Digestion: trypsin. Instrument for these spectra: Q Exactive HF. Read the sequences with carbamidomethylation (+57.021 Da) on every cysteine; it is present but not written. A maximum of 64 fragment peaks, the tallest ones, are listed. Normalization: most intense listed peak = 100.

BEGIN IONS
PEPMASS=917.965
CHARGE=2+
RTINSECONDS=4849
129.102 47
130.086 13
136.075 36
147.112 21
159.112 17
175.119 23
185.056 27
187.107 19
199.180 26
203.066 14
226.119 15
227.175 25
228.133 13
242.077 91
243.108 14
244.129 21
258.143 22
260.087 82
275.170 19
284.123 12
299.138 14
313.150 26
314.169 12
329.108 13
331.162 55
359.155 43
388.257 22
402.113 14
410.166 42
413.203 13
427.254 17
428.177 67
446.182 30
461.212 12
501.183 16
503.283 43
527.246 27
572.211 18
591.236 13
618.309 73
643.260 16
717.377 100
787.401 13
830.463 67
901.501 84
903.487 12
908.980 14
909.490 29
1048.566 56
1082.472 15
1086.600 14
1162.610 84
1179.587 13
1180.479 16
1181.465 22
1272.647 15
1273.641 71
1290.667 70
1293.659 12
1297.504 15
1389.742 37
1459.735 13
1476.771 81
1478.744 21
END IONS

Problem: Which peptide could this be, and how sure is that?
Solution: DSGVSVQNFAIVDDLQK (very high, 99%)

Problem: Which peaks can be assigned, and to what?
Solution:
- y6, 717.38
- b3-H2O, 242.08
- y10, 1162.61
- y8, 901.50
- b3, 260.09
- y13, 1476.77
- y5, 618.31
- y11-NH3, 1273.64
- y11, 1290.67
- y7, 830.46
- b5-H2O, 428.18
- y9, 1048.57
- a4, 331.16
- y1-H2O, 129.10
- b4, 359.16
- y4, 503.28
- y12, 1389.74
- b5, 446.18
- b6-H2O, 527.25
- b2-H2O, 185.06
- y2-NH3, 258.14
- y3, 388.26
- y1, 147.11
- internal-SGV, 244.13
- y2, 275.17
- internal-VS, 187.11
- internal-VS-CO, 159.11
- internal-SGV-H2O, 226.12
- y11-H2O, 1272.65
- b2, 203.07
- internal-QN, 243.11
- y1-NH3, 130.09
- y13-NH3, 1459.74
- internal-VQ, 228.13
- internal-QNFA, 461.21